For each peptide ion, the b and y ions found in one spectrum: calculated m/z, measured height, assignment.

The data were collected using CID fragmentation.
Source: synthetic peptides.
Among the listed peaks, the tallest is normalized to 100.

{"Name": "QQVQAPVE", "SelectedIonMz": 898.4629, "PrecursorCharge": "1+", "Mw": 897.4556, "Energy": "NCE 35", "mz": [344.182, 356.193, 415.219, 484.251, 543.277, 555.289, 642.346, 652.341, 751.410], "intensity": [33, 8, 16, 11, 16, 100, 14, 2, 40], "annotation": ["y3", "b3", "y4", "b4", "y5", "b5", "y6", "b6", "b7"]}

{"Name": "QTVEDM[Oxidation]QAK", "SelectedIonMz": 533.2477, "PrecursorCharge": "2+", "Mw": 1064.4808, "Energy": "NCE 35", "mz": [218.150, 230.114, 247.126, 304.639, 329.182, 346.208, 369.160, 418.695, 458.225, 469.218, 493.244, 573.251, 608.271, 720.287, 737.313, 836.382, 848.345, 919.383, 937.430], "intensity": [6, 6, 6, 6, 9, 13, 12, 100, 11, 38, 41, 48, 44, 7, 52, 21, 4, 10, 18], "annotation": ["y2", "b2", "y4(2+)", "y5(2+)", "b3", "y3", "y6(2+)", "y7(2+)", "b4", "y8(2+)", "y4", "b5", "y5", "b6", "y6", "y7", "b7", "b8", "y8"]}

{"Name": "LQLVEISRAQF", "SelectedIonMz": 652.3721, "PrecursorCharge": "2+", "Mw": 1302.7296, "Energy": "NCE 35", "mz": [242.150, 294.145, 355.234, 365.182, 454.302, 470.285, 505.803, 521.283, 531.801, 569.833, 583.345, 595.830, 608.315, 696.429, 721.399, 783.461, 850.442, 939.562, 949.510, 1010.599, 1062.594, 1138.658, 1190.653], "intensity": [16, 6, 16, 6, 12, 7, 6, 17, 2, 100, 8, 9, 25, 11, 14, 7, 30, 23, 19, 23, 23, 1, 2], "annotation": ["b2", "y2", "b3", "y3", "b4", "b8(2+)", "b9(2+)", "y4", "y9(2+)", "b10(2+)", "b5", "y10(2+)", "y5", "b6", "y6", "b7", "y7", "b8", "y8", "b9", "y9", "b10", "y10"]}

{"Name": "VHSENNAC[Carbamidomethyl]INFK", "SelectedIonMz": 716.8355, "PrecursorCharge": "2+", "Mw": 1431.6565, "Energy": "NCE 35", "mz": [237.135, 294.181, 324.167, 408.224, 453.209, 521.308, 567.252, 570.249, 643.783, 667.301, 681.295, 752.376, 866.419, 912.363, 980.462, 1025.447, 1109.504, 1139.490, 1196.536, 1286.558], "intensity": [29, 4, 4, 10, 3, 5, 4, 3, 4, 47, 16, 12, 6, 5, 12, 14, 20, 7, 100, 5], "annotation": ["b2", "y2", "b3", "y3", "b4", "y4", "b5", "b10(2+)", "b11(2+)", "y11(2+)", "b6", "y6", "y7", "b8", "y8", "b9", "y9", "b10", "y10", "b11"]}

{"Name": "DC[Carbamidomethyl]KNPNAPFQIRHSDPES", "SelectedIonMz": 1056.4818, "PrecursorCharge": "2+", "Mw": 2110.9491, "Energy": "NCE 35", "mz": [332.145, 518.203, 671.263, 789.883, 797.884, 800.336, 827.364, 833.399, 854.906, 890.913, 918.953, 940.448, 998.968, 1003.961, 1068.507, 1285.599, 1312.628, 1383.665, 1441.700, 1594.761, 1665.791, 1708.804, 1780.818], "intensity": [2, 6, 1, 2, 3, 4, 6, 17, 5, 100, 4, 3, 45, 9, 1, 2, 16, 4, 2, 15, 1, 3, 5], "annotation": ["y3", "b4", "y6", "b13(2+)", "y14(2+)", "b7", "y7", "b14(2+)", "y15(2+)", "b15(2+)", "y16(2+)", "y8", "y17(2+)", "b17(2+)", "y9", "b11", "y11", "y12", "b12", "y14", "b14", "y15", "b15"]}